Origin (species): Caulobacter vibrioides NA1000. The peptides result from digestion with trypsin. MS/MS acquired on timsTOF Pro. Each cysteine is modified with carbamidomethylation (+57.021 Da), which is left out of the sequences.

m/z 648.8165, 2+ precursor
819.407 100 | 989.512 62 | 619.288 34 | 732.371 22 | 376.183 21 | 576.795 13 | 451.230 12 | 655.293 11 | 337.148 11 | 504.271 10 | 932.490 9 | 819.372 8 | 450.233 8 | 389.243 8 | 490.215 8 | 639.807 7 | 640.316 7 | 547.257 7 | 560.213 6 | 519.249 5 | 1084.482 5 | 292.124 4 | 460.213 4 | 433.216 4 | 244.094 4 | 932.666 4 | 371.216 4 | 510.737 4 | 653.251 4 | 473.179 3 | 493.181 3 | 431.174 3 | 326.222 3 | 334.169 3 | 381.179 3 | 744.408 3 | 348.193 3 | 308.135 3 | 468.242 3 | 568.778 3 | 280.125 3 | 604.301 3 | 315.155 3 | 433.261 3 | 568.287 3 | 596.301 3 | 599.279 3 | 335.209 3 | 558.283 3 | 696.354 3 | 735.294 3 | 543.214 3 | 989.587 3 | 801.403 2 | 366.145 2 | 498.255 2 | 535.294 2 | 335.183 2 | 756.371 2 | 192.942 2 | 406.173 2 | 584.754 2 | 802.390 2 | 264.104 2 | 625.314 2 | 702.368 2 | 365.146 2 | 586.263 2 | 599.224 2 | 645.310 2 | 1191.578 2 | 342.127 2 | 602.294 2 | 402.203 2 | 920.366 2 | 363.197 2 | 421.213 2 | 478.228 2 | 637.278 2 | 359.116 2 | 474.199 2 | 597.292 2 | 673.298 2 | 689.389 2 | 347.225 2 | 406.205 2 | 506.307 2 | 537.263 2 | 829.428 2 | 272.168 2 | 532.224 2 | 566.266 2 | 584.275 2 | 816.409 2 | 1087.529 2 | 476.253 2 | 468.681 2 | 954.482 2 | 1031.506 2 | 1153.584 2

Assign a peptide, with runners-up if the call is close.
SGYGLSLDDELK [0.99]

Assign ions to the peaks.
389.24 y3, 504.27 y4, 619.29 y5, 732.37 y6, 819.41 y7, 932.49 y8, 989.51 y9, 576.80 y10++, 365.15 b4, 478.23 b5, 801.40 y7-H2O, 802.39 y7-NH3, 568.29 y10-NH3++, 1191.58 y11-H2O, 596.30 y11-H2O++, 460.21 b5-H2O, 547.26 b6-H2O, 280.13 a3, 337.15 a4, 450.23 a5, 639.81 prec-H2O++, 640.32 prec-NH3++, 431.17 internal-SLDD